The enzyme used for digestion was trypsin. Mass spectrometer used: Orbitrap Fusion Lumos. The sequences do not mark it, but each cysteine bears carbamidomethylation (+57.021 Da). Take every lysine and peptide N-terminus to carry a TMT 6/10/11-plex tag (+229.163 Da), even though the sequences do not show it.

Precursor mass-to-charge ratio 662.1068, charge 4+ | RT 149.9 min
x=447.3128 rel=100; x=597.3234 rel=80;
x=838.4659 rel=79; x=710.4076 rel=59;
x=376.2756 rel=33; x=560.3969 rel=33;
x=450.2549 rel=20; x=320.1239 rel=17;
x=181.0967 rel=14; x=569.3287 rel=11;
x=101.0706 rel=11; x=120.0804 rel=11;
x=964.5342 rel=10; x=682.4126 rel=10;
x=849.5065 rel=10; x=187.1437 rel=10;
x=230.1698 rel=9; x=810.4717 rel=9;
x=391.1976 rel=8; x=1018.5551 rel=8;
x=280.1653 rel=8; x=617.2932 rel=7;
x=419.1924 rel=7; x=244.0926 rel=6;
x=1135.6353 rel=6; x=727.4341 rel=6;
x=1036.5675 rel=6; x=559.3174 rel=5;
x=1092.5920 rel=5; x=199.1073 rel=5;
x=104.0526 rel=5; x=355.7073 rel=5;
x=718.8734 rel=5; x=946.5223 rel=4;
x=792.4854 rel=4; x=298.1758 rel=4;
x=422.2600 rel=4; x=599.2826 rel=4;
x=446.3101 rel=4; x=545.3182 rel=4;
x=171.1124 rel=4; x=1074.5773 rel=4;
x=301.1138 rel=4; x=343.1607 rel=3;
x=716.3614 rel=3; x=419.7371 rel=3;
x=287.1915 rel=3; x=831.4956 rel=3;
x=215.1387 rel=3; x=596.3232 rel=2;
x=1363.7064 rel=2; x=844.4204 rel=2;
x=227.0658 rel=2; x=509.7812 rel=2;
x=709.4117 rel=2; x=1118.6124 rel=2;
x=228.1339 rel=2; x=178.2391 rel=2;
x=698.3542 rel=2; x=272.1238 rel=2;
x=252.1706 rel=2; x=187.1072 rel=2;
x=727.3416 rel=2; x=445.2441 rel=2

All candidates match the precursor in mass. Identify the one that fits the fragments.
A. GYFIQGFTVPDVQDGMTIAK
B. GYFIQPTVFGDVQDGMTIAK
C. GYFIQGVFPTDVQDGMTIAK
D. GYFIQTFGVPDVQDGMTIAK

B - GYFIQPTVFGDVQDGMTIAK. Matches (b and y ions) = 13 for A, 15 for B, 13 for C and 13 for D.

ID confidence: 99%
Fragment annotation: 101.0706 immonium Q, 104.0526 immonium M, 120.0804 immonium F, 171.1124 internal PT-CO, 181.0967 internal PT-H2O, 187.1437 internal TI-CO, 199.1073 internal PT, 215.1387 internal TI, 228.1339 internal VQ, 230.1698 intact tag, 244.0926 internal QD, 272.1238 internal GDV, 280.1653 internal PTV-H2O, 287.1915 b1, 298.1758 internal PTV, 301.1138 internal QDG, 320.1239 internal FGD, 343.1607 internal DVQ, 376.2756 y1, 419.1924 internal VFGD, 422.2600 a2, 445.2441 internal PTVF, 447.3128 y2, 450.2549 b2, 560.3969 y3, 569.3287 a3, 597.3234 b3, 617.2932 internal PTVFGD, 682.4126 a4, 710.4076 b4, 792.4854 y5, 810.4717 a5, 831.4956 y6-H2O, 838.4659 b5, 849.5065 y6, 946.5223 y7-H2O, 964.5342 y7, 1018.5551 b7-H2O, 1036.5675 b7, 1074.5773 y8-H2O, 1092.5920 y8, 1118.6124 b8-NH3, 1135.6353 b8, 1363.7064 y11